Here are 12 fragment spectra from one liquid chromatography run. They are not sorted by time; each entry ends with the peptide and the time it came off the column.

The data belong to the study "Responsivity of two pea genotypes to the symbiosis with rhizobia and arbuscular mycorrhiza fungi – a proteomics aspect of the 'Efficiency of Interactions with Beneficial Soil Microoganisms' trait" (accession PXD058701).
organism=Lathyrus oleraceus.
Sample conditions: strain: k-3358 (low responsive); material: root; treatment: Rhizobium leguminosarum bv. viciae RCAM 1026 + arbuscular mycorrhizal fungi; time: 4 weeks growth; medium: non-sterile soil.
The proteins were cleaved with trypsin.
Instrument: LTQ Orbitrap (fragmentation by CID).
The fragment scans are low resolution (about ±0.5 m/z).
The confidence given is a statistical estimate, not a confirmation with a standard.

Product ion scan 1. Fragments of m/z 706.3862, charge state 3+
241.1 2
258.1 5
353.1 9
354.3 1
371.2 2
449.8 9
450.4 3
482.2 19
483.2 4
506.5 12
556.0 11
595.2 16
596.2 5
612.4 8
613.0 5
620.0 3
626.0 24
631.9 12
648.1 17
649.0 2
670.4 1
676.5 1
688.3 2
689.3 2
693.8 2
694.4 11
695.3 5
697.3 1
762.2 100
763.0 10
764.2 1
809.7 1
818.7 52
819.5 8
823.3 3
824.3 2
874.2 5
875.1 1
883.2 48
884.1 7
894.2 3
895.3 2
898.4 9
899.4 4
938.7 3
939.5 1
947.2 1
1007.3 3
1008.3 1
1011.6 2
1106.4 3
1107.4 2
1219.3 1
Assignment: (-17.03)-QIQELVEAIVLPMTHKER (99%)
Peak assignments:
mz,ion
762.2,y(13)++
818.7,y(14)++
883.2,y(15)++
626.0,y(16)-H2O+++ or y(16)-NH3+++
482.2,b(4)
648.1,y(11)++
595.2,b(5)
631.9,y(16)+++
506.5,y(8)++
694.4,b(6)
556.0,y(9)++
353.1,b(3)
449.8,y(7)++
898.4,y(7)
612.4,y(10)++
596.2,b(5) isotope
695.3,b(6) isotope
483.2,b(4) isotope
899.4,y(7) isotope
823.3,b(7)
824.3,b(7) isotope
670.4,y(5)
354.3,b(3) isotope
Recorded at 112.5 min

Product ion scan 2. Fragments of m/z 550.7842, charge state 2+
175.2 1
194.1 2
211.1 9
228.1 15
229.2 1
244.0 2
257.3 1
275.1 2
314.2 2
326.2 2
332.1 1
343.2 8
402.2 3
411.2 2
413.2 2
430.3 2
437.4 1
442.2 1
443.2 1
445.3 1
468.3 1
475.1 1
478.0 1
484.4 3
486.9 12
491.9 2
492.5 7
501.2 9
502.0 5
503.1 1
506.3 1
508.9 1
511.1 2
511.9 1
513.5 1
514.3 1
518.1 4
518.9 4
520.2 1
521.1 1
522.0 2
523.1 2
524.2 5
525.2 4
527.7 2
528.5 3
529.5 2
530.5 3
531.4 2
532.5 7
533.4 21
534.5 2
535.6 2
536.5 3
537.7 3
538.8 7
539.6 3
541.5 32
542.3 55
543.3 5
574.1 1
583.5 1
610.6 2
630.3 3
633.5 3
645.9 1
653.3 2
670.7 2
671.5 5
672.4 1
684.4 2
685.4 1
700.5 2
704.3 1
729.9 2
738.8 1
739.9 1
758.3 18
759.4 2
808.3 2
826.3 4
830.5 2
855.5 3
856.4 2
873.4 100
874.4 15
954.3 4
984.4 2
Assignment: VQDSEPGLQK (99%)
Peak assignments:
mz,ion
873.4,y(8)
542.3,y(5)
541.5,precursor-H2O++
758.3,y(7)
874.4,y(8) isotope
228.1,b(2)
501.2,y(9)++
211.1,b(2)-NH3
343.2,b(3)
671.5,y(6)
543.3,y(5) isotope
826.3,b(8)
954.3,b(9)
402.2,a(4)
275.1,y(2)
759.4,y(7) isotope
672.4,y(6) isotope
Recorded at 65.3 min

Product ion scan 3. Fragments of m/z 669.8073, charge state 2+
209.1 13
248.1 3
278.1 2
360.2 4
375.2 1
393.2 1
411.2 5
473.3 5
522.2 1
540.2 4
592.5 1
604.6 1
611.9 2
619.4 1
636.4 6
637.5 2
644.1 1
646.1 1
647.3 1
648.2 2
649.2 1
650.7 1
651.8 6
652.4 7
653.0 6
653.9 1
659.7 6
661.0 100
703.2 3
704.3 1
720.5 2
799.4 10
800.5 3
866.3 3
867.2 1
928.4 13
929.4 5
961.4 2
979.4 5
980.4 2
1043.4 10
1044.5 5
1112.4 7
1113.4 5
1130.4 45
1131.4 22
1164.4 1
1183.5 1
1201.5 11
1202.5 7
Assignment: HASDEYYLGQR (99%)
Peak assignments:
mz,ion
661.0,precursor-H2O++
1130.4,y(9)
1131.4,y(9) isotope
928.4,y(7)
209.1,b(2)
1201.5,y(10)
1043.4,y(8)
799.4,y(6)
1112.4,y(9)-H2O
1202.5,y(10) isotope
636.4,y(5)
929.4,y(7) isotope
411.2,b(4)
473.3,y(4)
1044.5,y(8) isotope
979.4,b(8)
360.2,y(3)
540.2,b(5)
800.5,y(6) isotope
703.2,b(6)
866.3,b(7)
980.4,b(8) isotope
637.5,y(5) isotope
961.4,b(8)-H2O
1164.4,b(10)
867.2,b(7) isotope
704.3,b(6) isotope
Recorded at 84.7 min

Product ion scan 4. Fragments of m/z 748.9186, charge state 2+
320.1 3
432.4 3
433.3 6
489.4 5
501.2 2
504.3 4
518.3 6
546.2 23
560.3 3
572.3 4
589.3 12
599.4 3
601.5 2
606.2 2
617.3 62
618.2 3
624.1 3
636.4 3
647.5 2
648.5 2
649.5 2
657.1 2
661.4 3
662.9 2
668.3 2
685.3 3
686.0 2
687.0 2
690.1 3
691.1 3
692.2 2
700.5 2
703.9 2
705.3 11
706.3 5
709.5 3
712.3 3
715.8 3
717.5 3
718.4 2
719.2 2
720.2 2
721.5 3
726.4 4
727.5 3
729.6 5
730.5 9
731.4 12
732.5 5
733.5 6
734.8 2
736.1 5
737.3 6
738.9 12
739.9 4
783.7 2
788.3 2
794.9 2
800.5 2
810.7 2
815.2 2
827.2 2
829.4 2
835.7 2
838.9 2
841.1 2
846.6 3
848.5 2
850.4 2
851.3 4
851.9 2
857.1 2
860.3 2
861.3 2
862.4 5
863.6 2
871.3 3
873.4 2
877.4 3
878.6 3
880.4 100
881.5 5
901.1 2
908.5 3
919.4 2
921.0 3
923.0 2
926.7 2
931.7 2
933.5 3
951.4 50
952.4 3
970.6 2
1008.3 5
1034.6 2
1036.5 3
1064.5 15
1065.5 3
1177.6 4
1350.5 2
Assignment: GYVLLAPFFGGTVR (99%)
Peak assignments:
mz,ion
880.4,y(8)
617.3,b(6)
951.4,y(9)
546.2,b(5)
1064.5,y(10)
589.3,a(6) or y(11)++
518.3,a(5)
433.3,b(4)
862.4,y(8)-H2O
489.4,y(5)
881.5,y(8) isotope
1177.6,y(11)
952.4,y(9) isotope
320.1,b(3)
636.4,y(6)
933.5,y(9)-H2O
Recorded at 108.4 min

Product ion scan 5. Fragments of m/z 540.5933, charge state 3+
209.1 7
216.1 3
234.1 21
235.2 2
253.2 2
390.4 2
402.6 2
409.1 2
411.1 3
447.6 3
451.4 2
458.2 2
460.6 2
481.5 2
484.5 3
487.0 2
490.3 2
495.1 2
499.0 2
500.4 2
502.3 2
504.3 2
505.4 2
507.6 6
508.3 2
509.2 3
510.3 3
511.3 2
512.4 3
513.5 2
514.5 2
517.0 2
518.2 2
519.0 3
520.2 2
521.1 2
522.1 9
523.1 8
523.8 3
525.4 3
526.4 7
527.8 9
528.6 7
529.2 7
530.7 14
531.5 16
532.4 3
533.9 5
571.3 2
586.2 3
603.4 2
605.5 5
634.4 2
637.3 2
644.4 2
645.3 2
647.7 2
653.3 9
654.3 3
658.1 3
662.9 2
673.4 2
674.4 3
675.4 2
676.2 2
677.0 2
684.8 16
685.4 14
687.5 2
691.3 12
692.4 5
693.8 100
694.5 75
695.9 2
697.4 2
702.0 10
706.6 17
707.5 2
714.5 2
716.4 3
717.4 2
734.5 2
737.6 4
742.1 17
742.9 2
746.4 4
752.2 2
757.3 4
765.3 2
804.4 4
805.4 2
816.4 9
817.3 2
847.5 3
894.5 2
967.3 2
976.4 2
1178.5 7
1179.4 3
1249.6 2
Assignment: HASDEIYLGERDSK (99%)
Peak assignments:
mz,ion
693.8,b(12)++
234.1,y(2)
706.6,y(12)++
742.1,y(13)++
684.8,b(12)-H2O++
691.3,y(6)
653.3,b(6)
816.4,b(7)
209.1,b(2)
605.5,y(10)++
692.4,y(6) isotope
804.4,y(7)
654.3,b(6) isotope
411.1,b(4)
673.4,y(6)-H2O
805.4,y(7) isotope
662.9,y(11)++
817.3,b(7) isotope
Recorded at 81.6 min

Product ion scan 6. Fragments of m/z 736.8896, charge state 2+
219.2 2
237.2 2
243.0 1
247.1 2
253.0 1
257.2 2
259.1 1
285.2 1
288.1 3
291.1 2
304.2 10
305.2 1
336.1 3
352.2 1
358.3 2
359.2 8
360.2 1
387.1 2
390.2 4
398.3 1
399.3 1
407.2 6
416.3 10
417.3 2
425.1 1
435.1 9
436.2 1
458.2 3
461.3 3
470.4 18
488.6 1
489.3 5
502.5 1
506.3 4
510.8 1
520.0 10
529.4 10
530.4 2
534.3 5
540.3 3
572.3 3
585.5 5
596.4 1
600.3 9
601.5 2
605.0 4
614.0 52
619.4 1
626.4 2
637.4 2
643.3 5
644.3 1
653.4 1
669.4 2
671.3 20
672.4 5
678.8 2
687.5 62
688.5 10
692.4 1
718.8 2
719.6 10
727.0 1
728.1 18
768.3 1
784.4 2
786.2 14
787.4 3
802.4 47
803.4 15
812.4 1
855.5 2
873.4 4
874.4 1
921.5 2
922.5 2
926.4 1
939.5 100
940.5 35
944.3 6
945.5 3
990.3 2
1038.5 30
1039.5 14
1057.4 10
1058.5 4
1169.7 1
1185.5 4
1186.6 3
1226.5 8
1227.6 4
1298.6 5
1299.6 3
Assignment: VFGMVHDSAIQLR (99%)
Peak assignments:
mz,ion
939.5,y(8)
687.5,y(6) or y(12)++
614.0,y(11)++
802.4,y(7)
940.5,y(8) isotope
1038.5,y(9)
671.3,b(6)
728.1,precursor-H2O++
470.4,y(8)++
803.4,y(7) isotope
786.2,b(7)
1039.5,y(9) isotope
304.2,b(3)
1057.4,b(10)
520.0,y(9)++
416.3,y(3)
529.4,y(4)
435.1,b(4)
600.3,y(5)
1226.5,y(11)
944.3,b(9)
407.2,a(4)
1298.6,b(12)
585.5,y(10)++
672.4,b(6) isotope
534.3,b(5)
643.3,a(6)
1185.5,b(11)
506.3,a(5)
1227.6,y(11) isotope
873.4,b(8)
1058.5,b(10) isotope
288.1,y(2)
1299.6,b(12) isotope
787.4,b(7) isotope
1186.6,b(11) isotope
945.5,b(9) isotope
530.4,y(4) isotope
922.5,y(8)-NH3
247.1,b(2)
669.4,y(6)-H2O
921.5,y(8)-H2O
601.5,y(5) isotope
417.3,y(3) isotope
874.4,b(8) isotope
436.2,b(4) isotope
Recorded at 96.7 min

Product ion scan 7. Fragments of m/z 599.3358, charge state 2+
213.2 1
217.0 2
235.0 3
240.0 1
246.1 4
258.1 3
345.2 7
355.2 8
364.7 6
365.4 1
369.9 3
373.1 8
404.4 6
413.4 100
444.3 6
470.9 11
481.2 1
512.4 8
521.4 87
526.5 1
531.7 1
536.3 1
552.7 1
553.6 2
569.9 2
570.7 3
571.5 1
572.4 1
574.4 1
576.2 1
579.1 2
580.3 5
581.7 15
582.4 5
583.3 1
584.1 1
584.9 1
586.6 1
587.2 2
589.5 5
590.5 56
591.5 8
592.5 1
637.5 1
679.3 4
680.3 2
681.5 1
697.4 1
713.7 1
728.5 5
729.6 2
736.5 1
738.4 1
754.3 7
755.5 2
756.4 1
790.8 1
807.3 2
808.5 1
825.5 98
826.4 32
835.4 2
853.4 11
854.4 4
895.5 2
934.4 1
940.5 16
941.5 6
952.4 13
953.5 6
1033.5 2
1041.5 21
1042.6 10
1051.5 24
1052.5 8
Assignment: GVTDPHFVVVK (99%)
Peak assignments:
mz,ion
413.4,y(7)++
825.5,y(7)
521.4,y(9)++
590.5,precursor-H2O++
826.4,y(7) isotope
1051.5,b(10)
1041.5,y(9)
940.5,y(8)
952.4,b(9)
470.9,y(8)++
853.4,b(8)
1042.6,y(9) isotope
373.1,b(4)
1052.5,b(10) isotope
355.2,b(4)-H2O
754.3,b(7)
364.7,y(6)++
953.5,b(9) isotope
941.5,y(8) isotope
444.3,y(4)
728.5,y(6)
246.1,y(2)
854.4,b(8) isotope
258.1,b(3)
570.7,y(10)++
755.5,b(7) isotope
835.4,b(8)-H2O
729.6,y(6) isotope
Recorded at 94.5 min

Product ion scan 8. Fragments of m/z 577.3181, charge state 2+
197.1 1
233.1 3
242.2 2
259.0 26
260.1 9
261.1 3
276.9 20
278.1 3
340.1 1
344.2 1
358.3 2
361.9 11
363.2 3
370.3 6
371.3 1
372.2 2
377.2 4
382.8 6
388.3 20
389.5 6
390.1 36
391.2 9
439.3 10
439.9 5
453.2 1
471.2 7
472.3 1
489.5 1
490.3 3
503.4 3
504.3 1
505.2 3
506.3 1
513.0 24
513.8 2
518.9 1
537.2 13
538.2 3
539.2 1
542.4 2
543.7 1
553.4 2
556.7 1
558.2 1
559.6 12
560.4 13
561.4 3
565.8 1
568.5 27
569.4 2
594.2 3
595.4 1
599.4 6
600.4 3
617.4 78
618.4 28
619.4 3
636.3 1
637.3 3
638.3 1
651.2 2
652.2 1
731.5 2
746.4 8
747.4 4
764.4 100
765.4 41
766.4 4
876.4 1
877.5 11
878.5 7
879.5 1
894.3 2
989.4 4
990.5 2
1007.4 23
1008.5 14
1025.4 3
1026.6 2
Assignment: (+42.01)-SFLFGGDKIK (99%)
Peak assignments:
mz,ion
764.4,y(7)
617.4,y(6)
765.4,y(7) isotope
390.1,b(3)
618.4,y(6) isotope
568.5,precursor-H2O++
259.0,b(2)-H2O
513.0,y(9)++
1007.4,b(9)
388.3,y(3)
276.9,b(2)
1008.5,b(9) isotope
560.4,y(5)
537.2,b(4)
361.9,a(3)
877.5,y(8)
439.3,y(8)++
391.2,b(3) isotope
746.4,y(7)-H2O
878.5,y(8) isotope
599.4,y(6)-H2O
370.3,y(3)-H2O
382.8,y(7)++
389.5,y(3) isotope
989.4,b(9)-H2O
561.4,y(5) isotope
538.2,b(4) isotope
503.4,y(4)
594.2,b(5)
Recorded at 104.4 min

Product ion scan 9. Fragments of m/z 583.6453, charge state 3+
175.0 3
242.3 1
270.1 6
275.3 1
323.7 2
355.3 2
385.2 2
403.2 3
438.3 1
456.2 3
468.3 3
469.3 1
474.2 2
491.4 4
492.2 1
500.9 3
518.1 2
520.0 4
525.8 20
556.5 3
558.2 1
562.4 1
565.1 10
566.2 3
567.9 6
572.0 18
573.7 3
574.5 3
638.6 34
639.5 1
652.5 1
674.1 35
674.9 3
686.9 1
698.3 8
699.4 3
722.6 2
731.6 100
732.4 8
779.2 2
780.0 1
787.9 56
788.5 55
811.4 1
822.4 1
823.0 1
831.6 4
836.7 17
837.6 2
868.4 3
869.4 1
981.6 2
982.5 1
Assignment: SSLDAFQQILKNEGAK (99%)
Peak assignments:
mz,ion
731.6,y(13)++
787.9,y(14)++
674.1,y(12)++
638.6,y(11)++
525.8,y(14)+++
565.1,y(10)++
270.1,b(3)-H2O
831.6,y(15)++
403.2,b(4)
456.2,b(5)-H2O
500.9,y(9)++
175.0,b(2)
722.6,y(13)-H2O++
474.2,b(5)
323.7,y(6)++
Recorded at 100.3 min

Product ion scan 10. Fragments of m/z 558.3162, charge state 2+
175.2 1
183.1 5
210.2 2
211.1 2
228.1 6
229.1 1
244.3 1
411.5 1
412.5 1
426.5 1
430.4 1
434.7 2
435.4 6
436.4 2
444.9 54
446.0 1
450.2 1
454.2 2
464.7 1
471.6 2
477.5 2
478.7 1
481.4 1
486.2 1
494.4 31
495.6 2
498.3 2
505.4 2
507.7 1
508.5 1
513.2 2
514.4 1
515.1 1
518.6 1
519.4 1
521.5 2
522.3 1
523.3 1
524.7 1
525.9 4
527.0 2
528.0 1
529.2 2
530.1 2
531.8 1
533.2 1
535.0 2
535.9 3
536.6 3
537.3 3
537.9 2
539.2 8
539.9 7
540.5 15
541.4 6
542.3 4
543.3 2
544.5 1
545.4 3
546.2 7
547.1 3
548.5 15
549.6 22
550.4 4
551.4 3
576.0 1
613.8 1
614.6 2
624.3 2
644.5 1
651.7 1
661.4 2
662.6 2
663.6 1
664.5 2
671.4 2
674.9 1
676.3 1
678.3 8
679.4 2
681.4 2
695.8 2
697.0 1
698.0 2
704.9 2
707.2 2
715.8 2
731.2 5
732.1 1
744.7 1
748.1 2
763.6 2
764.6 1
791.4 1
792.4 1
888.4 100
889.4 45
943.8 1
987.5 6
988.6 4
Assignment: KVPLNEPYR (95%)
Peak assignments:
mz,ion
888.4,y(7)
444.9,y(7)++
889.4,y(7) isotope
494.4,y(8)++
678.3,y(5)
546.2,y(4)-H2O
987.5,y(8)
228.1,b(2)
988.6,y(8) isotope
547.1,y(4)-H2O isotope
664.5,b(6)-NH3
681.4,b(6)
679.4,y(5) isotope
Recorded at 80.7 min

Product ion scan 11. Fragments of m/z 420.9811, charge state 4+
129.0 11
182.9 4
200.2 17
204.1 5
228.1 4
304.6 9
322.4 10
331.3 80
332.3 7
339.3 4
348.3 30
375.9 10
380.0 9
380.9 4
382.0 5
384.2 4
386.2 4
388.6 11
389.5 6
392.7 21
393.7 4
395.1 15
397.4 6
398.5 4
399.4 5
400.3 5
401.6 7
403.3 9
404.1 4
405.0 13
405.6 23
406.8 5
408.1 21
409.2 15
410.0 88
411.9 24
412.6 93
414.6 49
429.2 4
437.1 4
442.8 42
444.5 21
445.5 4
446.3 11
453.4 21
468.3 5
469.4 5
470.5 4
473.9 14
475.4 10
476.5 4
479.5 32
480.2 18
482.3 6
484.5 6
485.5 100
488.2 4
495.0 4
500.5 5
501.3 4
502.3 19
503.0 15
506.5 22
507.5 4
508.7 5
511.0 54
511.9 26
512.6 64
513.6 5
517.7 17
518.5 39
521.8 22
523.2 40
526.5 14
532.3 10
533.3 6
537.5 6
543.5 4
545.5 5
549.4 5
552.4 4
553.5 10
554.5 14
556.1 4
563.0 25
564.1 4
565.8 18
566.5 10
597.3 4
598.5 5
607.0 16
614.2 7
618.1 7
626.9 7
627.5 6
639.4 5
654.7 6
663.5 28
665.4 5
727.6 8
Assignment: NLKLGIHEDSQNKGK (99%)
Peak assignments:
mz,ion
485.5,y(13)+++
412.6,b(11)+++
331.3,y(6)++
512.6,b(14)+++
511.0,b(9)++
442.8,y(12)+++
523.2,y(14)+++
348.3,y(9)+++
663.5,y(12)++
521.8,y(9)++
453.4,y(8)++ or b(8)++
200.2,a(2)
607.0,y(11)++
526.5,b(5)
554.5,b(10)++
388.6,y(7)++ or b(7)++
446.3,y(4)
129.0,y(1)-H2O
204.1,y(2)
639.4,b(6)
228.1,b(2)
Recorded at 73.5 min

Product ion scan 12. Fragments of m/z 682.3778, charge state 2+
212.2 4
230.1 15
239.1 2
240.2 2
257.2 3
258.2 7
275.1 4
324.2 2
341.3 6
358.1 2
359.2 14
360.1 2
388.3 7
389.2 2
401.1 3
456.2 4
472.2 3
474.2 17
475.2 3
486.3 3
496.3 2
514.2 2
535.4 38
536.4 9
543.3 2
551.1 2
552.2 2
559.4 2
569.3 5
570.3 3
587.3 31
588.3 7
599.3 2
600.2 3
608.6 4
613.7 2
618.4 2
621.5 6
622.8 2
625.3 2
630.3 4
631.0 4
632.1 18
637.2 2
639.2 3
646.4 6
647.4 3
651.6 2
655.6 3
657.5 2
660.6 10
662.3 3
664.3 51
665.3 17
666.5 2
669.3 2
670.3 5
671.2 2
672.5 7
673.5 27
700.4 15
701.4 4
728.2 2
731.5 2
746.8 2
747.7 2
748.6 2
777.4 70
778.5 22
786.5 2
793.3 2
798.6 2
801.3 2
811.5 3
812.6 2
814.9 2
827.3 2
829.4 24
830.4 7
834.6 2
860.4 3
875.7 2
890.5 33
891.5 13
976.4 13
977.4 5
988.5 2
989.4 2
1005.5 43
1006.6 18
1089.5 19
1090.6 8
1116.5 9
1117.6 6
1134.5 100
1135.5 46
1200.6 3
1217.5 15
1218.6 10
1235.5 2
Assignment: TKEDIIEFIQK (99%)
Peak assignments:
mz,ion
1134.5,y(9)
777.4,y(6)
664.3,y(5)
1135.5,y(9) isotope
1005.5,y(8)
535.4,y(4)
890.5,y(7)
587.3,b(5)
673.5,precursor-H2O++
829.4,b(7)
778.5,y(6) isotope
1089.5,b(9)
1006.6,y(8) isotope
632.1,y(10)++
665.3,y(5) isotope
474.2,b(4)
1217.5,b(10)
230.1,b(2)
700.4,b(6)
359.2,b(3)
891.5,y(7) isotope
976.4,b(8)
1218.6,b(10) isotope
1116.5,y(9)-H2O
536.4,y(4) isotope
1090.6,b(9) isotope
588.3,b(5) isotope
388.3,y(3)
830.4,b(7) isotope
258.2,y(2)-NH3
646.4,y(5)-H2O
569.3,b(5)-H2O
977.4,b(8) isotope
275.1,y(2)
456.2,b(4)-H2O
701.4,b(6) isotope
212.2,b(2)-H2O
257.2,y(2)-H2O
1200.6,b(10)-NH3
475.2,b(4) isotope
988.5,y(8)-NH3
360.1,b(3) isotope
389.2,y(3) isotope
989.4,y(8)-NH3 isotope
Recorded at 97.8 min